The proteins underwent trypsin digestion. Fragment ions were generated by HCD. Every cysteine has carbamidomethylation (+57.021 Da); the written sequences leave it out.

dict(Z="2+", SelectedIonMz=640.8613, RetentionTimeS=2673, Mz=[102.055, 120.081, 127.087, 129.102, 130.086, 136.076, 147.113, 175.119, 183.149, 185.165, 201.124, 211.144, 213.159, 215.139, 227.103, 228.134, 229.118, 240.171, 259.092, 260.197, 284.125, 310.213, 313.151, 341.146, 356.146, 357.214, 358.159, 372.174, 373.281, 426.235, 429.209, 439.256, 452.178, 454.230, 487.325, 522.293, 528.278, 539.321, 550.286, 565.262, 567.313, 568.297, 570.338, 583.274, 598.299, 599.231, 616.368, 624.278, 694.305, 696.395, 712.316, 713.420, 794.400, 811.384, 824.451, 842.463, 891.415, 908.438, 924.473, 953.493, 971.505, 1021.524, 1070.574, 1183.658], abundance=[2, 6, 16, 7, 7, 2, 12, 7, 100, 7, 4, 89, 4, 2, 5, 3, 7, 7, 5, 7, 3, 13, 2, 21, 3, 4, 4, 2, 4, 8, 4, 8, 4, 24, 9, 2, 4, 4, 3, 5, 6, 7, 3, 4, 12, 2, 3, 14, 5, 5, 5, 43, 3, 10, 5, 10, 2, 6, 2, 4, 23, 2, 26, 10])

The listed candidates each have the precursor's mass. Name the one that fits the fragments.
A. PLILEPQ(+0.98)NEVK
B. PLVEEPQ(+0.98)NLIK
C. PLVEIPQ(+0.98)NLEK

PLVEEPQ(+0.98)NLIK, option B. Ion types: b and y; matched: 4 for A, 18 for B and 8 for C.

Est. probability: 90%
Other candidates: PLVEEPQN(+0.98)LIK (5%)
Ions assigned (top candidate): 102.06 = Imm-E, 129.10 = y1-18, 130.09 = y1-17, 147.11 = y1, 183.15 = a2, 185.17 = internal LV-28, 201.12 = internal VE-28, 211.14 = b2, 213.16 = internal LV, 227.10 = internal EP, 228.13 = internal NL, 229.12 = internal VE, 259.09 = internal EE, 260.20 = y2, 310.21 = b3, 341.15 = internal PQ(+0.98)N, 356.15 = internal EEP, 357.21 = y6^2, 358.16 = internal VEE, 373.28 = y3, 439.26 = b4, 454.23 = internal PQ(+0.98)NL, 487.33 = y4, 550.29 = b5-18, 567.31 = internal PQ(+0.98)NLI, 568.30 = b5, 616.37 = y5, 696.40 = y6-17, 713.42 = y6, 794.40 = b7, 824.45 = y7-18, 842.46 = y7, 891.42 = b8-17, 908.44 = b8, 953.49 = y8-18, 971.51 = y8, 1021.52 = b9, 1070.57 = y9, 1183.66 = y10